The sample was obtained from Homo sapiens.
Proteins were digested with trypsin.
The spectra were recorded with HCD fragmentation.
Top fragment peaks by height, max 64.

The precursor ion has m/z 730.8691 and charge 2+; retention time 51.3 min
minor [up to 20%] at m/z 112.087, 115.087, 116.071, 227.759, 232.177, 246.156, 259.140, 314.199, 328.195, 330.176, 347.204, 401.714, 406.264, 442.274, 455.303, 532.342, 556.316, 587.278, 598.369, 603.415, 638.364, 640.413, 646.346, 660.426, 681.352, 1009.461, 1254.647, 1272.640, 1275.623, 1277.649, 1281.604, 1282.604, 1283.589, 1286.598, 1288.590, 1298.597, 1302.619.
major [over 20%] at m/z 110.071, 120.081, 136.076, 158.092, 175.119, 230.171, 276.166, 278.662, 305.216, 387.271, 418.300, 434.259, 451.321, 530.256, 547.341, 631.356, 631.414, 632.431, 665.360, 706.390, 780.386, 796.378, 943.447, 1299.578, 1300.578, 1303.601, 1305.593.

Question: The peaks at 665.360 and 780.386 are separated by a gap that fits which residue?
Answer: Observed 115.026, residue mass 115.027, matched to aspartate (D).

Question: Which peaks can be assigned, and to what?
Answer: 112.09 = imm R-NH3; 120.08 = imm F; 158.09 = y(1)-NH3; 175.12 = y(1); 259.14 = y(2)-NH3; 276.17 = y(2); 305.22 = cleaved tag; 665.36 = y(5); 681.35 = b(3); 780.39 = y(6); 796.38 = b(4); 943.45 = b(5); 1009.46 = y(8)

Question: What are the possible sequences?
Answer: [TMTpro]-FNDDFIETR [0.99]